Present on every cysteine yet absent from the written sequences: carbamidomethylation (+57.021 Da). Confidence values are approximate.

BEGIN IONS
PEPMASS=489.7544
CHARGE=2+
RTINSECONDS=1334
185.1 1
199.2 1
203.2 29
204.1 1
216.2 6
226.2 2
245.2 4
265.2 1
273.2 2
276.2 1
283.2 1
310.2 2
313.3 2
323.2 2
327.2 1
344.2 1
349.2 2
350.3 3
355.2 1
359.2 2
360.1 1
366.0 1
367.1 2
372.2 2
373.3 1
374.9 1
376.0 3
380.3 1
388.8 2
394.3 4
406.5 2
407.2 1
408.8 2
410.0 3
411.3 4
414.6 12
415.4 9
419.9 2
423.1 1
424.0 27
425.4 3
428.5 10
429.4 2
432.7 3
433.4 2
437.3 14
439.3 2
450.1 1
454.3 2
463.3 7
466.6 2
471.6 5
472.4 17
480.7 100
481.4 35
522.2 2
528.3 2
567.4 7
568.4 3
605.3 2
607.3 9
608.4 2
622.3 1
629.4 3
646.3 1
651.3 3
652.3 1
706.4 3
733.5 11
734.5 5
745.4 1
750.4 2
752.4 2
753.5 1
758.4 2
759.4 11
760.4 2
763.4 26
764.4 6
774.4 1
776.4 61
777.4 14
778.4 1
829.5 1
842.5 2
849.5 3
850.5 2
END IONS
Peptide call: TNGVRTFPS
How sure: secure
Modified residues: none
Elemental formula: C42H67N13O14
Monoisotopic mass: 977.4930 Da
Mass error: +1.2 ppm
Bond coverage: 8 of 8
Observed mass: 977.494 Da
Cleavage: one end was not made by the enzyme
Peak annotations:
  203.2 y2
  350.3 y3
  607.3 y5
  706.4 y6
  763.4 y7
  439.3 y8^2+
  216.2 b2
  372.2 b4
  528.3 b5
  629.4 b6
  776.4 b7
  437.3 b8^2+
  759.4 b7-NH3
  245.2 a3
  480.7 p-H2O^2+
  608.4 y5 isotope
  760.4 b7-NH3 isotope
  764.4 y7 isotope
  777.4 b7 isotope

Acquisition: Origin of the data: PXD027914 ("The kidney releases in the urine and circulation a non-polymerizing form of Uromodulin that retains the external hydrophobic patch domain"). The biological source of the sample is Homo sapiens. The sample: method: Orbitrap Fusion Lumos, chymotrypsin digest, CID. Peptides were produced with chymotrypsin as the protease. MS/MS fragmentation: CID. Fragment m/z values are accurate only to about 0.5.